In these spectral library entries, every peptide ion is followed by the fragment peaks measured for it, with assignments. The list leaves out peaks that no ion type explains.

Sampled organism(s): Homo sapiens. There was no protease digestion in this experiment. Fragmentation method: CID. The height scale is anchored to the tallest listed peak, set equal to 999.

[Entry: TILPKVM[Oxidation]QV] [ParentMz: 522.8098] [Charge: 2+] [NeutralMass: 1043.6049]
# peak_mz	I(rel)	ion
187.144	336	a2
215.139	320	b2
228.134	22	y2-18
328.223	288	b3
415.744	411	y7^2
455.267	17	b8-18^2
464.271	58	b8^2
490.810	21	p-64^2
700.373	23	y6-17
717.396	999	y6
799.475	55	b7
830.480	759	y7
Match confidence: 99%

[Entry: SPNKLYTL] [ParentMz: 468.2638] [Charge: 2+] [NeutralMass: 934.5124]
# peak_mz	I(rel)	ion
185.092	101	b2
215.139	38	y2-18
233.149	446	y2
367.215	86	y6-18^2
378.203	100	y3-18
393.711	355	b7-18^2
396.212	104	y3
402.716	331	b7^2
415.743	179	y7-18^2
424.747	440	y7^2
427.229	168	b4
522.301	36	b5-18
540.314	274	b5
637.392	99	y5
703.377	999	b6
733.424	110	y6-18
751.435	316	y6
786.415	169	b7-18
804.424	847	b7
Match confidence: 99%

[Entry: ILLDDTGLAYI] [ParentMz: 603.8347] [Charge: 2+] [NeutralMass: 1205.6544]
# peak_mz	I(rel)	ion
295.164	433	y2
366.201	306	y3
570.313	208	b5
637.356	154	y6
671.362	67	b6
841.465	874	b8
867.403	51	y8
894.492	82	b9-18
912.504	902	b9
1075.567	999	b10
Match confidence: 99%